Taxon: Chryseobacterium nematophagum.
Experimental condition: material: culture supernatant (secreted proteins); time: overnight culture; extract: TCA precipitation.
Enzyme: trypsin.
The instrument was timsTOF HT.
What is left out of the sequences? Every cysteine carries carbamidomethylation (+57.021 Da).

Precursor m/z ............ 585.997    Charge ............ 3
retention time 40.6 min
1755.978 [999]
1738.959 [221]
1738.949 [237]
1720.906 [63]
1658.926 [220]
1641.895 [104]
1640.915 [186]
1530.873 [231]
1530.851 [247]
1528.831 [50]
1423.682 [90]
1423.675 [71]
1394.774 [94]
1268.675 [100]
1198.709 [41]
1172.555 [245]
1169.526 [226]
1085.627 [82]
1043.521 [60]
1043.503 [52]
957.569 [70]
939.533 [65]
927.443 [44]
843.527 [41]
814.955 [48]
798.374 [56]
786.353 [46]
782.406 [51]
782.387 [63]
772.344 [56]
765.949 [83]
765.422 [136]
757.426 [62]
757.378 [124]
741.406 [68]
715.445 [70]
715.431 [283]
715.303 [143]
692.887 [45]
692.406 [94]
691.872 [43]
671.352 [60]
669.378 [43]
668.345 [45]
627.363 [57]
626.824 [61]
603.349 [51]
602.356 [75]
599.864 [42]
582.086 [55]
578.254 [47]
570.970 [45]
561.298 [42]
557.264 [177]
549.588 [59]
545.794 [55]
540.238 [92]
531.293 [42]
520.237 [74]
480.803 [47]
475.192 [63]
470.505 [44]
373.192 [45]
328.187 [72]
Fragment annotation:
1755.98 prec
715.43 y6
1530.87 y13
1658.93 y14
1640.92 y14-H2O
1641.90 y14-NH3
692.41 y12^2
765.95 y13^2
1085.63 y9
602.36 y5
328.19 internal IDV
957.57 y8
741.41 b13^2
782.39 b7-NH3
757.43 y13-NH3^2
626.82 b11-NH3^2
671.35 b6
373.19 b3
599.86 y10^2
843.53 y7
1198.71 y10
Assignment: PQFNALQNKIDVLQK
Certainty: 99%
Modifications: none
Calculated monoisotopic mass: 1754.9679 Da
Matched intensity: 44%
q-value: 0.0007
Observed mass: 1754.969 Da
Specificity: one end was not made by the enzyme
Stretches of unproven order: N4-A5, D11-L13, Q14-K15